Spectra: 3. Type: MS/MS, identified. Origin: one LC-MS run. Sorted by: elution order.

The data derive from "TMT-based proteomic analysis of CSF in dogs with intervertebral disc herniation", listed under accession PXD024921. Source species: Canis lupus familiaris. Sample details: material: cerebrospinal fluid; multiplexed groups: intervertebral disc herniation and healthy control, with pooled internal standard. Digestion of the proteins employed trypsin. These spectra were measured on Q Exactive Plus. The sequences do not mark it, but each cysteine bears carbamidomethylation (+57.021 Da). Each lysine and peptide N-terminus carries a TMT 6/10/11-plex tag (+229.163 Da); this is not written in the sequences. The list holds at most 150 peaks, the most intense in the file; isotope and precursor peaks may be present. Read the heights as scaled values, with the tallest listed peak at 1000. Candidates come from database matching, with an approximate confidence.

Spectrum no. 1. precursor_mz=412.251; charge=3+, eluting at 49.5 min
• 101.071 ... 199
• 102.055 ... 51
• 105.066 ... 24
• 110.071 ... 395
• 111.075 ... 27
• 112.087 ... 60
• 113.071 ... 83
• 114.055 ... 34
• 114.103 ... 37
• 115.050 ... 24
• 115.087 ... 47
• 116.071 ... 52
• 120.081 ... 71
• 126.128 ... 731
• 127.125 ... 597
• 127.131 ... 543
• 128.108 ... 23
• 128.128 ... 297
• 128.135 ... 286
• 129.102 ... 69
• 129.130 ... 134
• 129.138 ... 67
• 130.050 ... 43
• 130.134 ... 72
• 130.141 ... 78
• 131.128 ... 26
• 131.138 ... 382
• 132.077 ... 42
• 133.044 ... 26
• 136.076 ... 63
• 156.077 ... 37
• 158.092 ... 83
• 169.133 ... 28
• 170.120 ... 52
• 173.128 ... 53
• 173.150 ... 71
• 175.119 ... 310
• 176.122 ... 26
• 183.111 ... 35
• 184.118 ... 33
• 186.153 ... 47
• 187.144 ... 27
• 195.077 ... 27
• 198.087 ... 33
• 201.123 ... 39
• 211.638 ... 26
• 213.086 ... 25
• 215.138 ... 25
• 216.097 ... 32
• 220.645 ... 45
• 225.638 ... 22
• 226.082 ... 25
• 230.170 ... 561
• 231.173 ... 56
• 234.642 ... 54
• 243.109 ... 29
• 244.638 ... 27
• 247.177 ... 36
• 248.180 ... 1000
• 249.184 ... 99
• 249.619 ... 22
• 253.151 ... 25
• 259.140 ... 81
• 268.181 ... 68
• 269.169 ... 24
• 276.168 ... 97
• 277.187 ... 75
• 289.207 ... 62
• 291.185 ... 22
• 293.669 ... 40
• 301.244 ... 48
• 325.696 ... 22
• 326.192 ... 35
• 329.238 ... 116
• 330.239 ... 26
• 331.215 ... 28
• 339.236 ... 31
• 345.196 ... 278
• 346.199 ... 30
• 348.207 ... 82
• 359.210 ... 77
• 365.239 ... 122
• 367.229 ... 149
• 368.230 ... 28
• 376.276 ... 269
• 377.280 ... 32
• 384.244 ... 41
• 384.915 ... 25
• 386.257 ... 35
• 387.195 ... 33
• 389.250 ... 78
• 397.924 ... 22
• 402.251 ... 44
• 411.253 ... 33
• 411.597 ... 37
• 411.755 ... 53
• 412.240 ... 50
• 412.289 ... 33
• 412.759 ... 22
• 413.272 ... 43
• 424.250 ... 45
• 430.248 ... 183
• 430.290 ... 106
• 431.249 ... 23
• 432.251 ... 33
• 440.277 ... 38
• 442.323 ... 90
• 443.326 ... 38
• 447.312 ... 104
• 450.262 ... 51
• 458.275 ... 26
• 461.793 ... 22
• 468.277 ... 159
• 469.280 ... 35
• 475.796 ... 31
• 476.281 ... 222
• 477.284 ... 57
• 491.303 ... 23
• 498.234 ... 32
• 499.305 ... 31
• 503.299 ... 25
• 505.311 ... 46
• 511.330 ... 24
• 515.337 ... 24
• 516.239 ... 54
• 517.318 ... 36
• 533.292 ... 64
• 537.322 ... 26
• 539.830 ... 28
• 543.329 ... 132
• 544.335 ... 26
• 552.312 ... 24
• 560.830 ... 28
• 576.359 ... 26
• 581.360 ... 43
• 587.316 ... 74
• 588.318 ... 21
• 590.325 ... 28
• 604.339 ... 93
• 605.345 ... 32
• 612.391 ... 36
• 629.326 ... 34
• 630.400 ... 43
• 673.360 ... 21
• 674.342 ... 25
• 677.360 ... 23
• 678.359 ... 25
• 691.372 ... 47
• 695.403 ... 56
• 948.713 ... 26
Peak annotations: 175.119 = y1 +R, 276.168 = y2 +T, 389.250 = y3 +L, 476.281 = y4 +S, 604.339 = y5 +Q, 691.372 = y6 +S, 430.290 = b2 +IS, 630.400 = b4 +LS, 158.092 = y1-NH3, 259.140 = y2-NH3, 458.275 = y4-H2O, 587.316 = y5-NH3, 293.669 = y5-H2O^2, 673.360 = y6-H2O, 674.342 = y6-NH3, 612.391 = b4-H2O, 101.071 = immonium Q, 112.087 = immonium R-NH3, 230.170 = whole tag, 126.128 = tag reporter, 127.125 = tag reporter, 127.131 = tag reporter, 128.128 = tag reporter, 128.135 = tag reporter, 129.130 = tag reporter, 129.138 = tag reporter, 130.134 = tag reporter, 130.141 = tag reporter, 131.138 = tag reporter, 176.122 = y1 13C, 231.173 = whole tag 13C, 477.284 = y4 13C, 588.318 = y5-NH3 13C, 605.345 = y5 13C
Best hit: ISLSQSLTR selected as M+1
Probability: 0.99
Theoretical neutral mass: 1232.7291 Da | Explained intensity: 45%

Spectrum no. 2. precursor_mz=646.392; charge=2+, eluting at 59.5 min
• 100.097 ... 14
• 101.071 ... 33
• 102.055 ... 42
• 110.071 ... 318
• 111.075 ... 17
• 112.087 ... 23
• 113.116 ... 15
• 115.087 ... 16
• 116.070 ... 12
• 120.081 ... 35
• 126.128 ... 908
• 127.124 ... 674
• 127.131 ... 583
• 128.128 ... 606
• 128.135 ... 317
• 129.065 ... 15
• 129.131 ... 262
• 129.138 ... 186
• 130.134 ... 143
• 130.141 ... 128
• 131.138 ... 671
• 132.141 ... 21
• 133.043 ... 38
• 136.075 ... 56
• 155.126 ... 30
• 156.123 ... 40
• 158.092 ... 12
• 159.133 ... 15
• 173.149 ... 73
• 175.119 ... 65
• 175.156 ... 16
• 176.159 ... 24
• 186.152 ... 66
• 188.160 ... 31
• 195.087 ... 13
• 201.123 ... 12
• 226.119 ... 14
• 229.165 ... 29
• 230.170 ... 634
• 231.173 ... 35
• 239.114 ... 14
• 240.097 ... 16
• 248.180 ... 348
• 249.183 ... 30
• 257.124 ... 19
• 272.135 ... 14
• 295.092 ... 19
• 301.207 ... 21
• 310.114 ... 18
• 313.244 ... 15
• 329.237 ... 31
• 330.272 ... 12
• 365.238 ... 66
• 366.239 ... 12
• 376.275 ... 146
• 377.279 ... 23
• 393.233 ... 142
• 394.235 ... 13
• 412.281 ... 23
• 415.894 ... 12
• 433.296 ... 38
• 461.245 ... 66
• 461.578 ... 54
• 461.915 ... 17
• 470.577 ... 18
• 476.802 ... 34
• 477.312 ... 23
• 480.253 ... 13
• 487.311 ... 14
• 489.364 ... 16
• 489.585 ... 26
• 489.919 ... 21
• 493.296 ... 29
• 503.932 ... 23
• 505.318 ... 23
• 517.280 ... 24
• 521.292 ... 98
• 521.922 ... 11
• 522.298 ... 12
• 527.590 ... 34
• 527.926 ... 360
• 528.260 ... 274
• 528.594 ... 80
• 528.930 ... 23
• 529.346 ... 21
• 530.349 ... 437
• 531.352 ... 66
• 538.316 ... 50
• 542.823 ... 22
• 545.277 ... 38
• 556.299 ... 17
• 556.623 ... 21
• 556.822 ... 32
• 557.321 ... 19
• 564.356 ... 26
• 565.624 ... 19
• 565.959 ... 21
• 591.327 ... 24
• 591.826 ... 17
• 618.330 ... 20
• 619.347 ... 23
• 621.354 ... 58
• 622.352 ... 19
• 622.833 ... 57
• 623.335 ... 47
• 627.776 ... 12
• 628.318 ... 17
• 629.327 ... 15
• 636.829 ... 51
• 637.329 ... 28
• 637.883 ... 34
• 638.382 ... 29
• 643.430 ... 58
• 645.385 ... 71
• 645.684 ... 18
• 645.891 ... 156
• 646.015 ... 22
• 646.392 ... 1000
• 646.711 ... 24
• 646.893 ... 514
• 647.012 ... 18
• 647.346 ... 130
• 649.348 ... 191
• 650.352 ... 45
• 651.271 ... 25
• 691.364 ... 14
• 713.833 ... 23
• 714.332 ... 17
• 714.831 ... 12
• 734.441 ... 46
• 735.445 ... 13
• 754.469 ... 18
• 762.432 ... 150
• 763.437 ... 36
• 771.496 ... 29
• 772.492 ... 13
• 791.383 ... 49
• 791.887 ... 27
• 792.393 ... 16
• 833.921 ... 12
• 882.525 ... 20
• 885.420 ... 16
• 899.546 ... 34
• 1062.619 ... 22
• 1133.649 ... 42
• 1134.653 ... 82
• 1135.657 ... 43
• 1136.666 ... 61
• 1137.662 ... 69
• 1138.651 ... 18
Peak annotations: 376.275 = y1 +K, 433.296 = y2 +G, 530.349 = y3 +P, 643.430 = y4 +L, 771.496 = y5 +Q, 899.546 = y6 +Q, 393.233 = b1 +Y, 521.292 = b2 +Q, 649.348 = b3 +Q, 762.432 = b4 +L, 754.469 = y5-NH3, 882.525 = y6-NH3, 365.238 = a1, 493.296 = a2, 621.354 = a3, 734.441 = a4, 637.883 = precursor-NH3^2, 646.392 = precursor^2, 101.071 = immonium Q, 136.075 = immonium Y, 230.170 = whole tag, 126.128 = tag reporter, 127.124 = tag reporter, 127.131 = tag reporter, 128.128 = tag reporter, 128.135 = tag reporter, 129.131 = tag reporter, 129.138 = tag reporter, 130.134 = tag reporter, 130.141 = tag reporter, 131.138 = tag reporter, 132.141 = tag reporter 13C, 231.173 = whole tag 13C, 366.239 = a1 13C, 377.279 = y1 13C, 394.235 = b1 13C, 522.298 = b2 13C, 531.352 = y3 13C, 622.352 = a3 13C, 638.382 = precursor-NH3^2 13C, 646.893 = precursor^2 13C, 650.352 = b3 13C, 735.445 = a4 13C, 763.437 = b4 13C, 772.492 = y5 13C
Best hit: YQQLPGK
Probability: 0.99
Theoretical neutral mass: 1290.7702 Da | Explained intensity: 67% | Termini: one end was not made by the enzyme

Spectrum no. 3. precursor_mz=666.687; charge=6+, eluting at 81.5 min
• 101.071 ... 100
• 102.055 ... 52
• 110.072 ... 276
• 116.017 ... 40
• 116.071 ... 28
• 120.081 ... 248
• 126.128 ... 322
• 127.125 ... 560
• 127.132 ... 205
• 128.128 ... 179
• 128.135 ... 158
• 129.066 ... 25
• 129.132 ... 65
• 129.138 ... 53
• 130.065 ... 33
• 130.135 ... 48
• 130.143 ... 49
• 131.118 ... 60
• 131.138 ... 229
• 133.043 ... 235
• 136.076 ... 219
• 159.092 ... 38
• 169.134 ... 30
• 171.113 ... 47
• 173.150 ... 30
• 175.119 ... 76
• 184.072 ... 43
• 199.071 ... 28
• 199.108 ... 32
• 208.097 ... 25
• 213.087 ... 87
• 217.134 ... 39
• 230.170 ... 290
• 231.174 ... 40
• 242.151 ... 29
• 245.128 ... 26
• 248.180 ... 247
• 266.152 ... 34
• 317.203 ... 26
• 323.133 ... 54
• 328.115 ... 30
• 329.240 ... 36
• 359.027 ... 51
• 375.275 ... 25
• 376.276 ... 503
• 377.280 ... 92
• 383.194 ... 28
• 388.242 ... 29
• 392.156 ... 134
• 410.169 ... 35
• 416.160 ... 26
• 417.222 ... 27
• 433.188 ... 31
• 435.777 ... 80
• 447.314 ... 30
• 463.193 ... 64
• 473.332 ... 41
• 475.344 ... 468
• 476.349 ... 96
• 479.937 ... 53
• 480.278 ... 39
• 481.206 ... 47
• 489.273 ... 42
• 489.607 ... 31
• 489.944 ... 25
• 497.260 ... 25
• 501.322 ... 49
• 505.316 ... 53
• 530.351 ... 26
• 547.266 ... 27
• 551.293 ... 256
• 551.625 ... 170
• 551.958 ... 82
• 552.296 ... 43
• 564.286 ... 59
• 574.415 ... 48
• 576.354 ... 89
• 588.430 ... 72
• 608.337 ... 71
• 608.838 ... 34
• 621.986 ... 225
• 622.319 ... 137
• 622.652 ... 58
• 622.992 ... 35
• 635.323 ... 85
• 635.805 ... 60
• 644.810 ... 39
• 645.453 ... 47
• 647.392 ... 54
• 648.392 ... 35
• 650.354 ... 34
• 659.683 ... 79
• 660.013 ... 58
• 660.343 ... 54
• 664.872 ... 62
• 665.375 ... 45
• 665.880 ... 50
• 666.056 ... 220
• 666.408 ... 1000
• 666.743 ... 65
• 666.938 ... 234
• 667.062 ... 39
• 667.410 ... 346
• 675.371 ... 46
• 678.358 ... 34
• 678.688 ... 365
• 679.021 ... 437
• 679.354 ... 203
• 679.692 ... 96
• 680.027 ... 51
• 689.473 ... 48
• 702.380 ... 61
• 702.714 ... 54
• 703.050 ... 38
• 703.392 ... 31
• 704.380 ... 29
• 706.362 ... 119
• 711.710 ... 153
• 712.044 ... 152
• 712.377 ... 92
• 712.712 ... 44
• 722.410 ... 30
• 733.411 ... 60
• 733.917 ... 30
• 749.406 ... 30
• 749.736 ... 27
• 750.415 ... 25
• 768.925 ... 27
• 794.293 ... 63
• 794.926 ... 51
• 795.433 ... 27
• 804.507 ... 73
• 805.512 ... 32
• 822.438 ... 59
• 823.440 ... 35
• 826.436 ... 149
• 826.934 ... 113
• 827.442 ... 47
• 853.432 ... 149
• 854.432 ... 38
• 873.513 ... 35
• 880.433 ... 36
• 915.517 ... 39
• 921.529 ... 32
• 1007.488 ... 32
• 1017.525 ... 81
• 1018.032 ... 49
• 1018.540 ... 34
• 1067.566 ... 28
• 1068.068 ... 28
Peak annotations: 376.276 = y1 +K, 475.344 = y2 +V, 588.430 = y3 +L, 689.473 = y4 +T, 804.507 = y5 +D, 794.926 = y12^2, 435.777 = b4^2, 608.337 = b8^2, 664.872 = b9^2 +L, 733.411 = b10^2 +H, 489.273 = b10^3, 768.925 = b11^2 +A, 826.436 = b12^2 +D, 551.293 = b12^3, 621.986 = b14^3 +PD, 659.683 = b15^3 +L, 1017.525 = b16^2 +G, 678.688 = b16^3, 711.710 = b17^3 +V, 749.406 = b18^3 +L, 129.066 = internal AG, 171.113 = internal LG, 199.108 = internal PT, 213.087 = internal PD, 242.151 = internal QL, 328.115 = internal DPD, 383.194 = internal PDLG, 416.160 = internal CPTG, 101.071 = immonium Q, 110.072 = immonium H, 133.043 = immonium C(cam), 230.170 = whole tag, 126.128 = tag reporter, 127.125 = tag reporter, 127.132 = tag reporter, 128.128 = tag reporter, 128.135 = tag reporter, 129.132 = tag reporter, 129.138 = tag reporter, 130.135 = tag reporter, 130.143 = tag reporter, 131.138 = tag reporter, 231.174 = whole tag 13C, 377.280 = y1 13C, 476.349 = y2 13C, 489.607 = b10^3 13C, 489.944 = b10^3 13C2, 551.625 = b12^3 13C, 551.958 = b12^3 13C2, 552.296 = b12^3 13C3, 608.838 = b8^2 13C, 622.319 = b14^3 13C, 622.652 = b14^3 13C2, 622.992 = b14^3 13C3, 660.013 = b15^3 13C, 660.343 = b15^3 13C2, 665.375 = b9^2 13C, 665.880 = b9^2 13C2, 679.021 = b16^3 13C, 679.354 = b16^3 13C2, 679.692 = b16^3 13C3, 712.044 = b17^3 13C, 712.377 = b17^3 13C2, 712.712 = b17^3 13C3, 733.917 = b10^2 13C, 749.736 = b18^3 13C, 795.433 = y12^2 13C, 805.512 = y5 13C, 826.934 = b12^2 13C, 827.442 = b12^2 13C2, 1018.032 = b16^2 13C, 1018.540 = b16^2 13C2
Best hit: KAPDAGGCLHADPDLGVLCPTGCQLQDTLVK selected as M+1
Probability: 0.98
Theoretical neutral mass: 3993.0731 Da | Explained intensity: 59%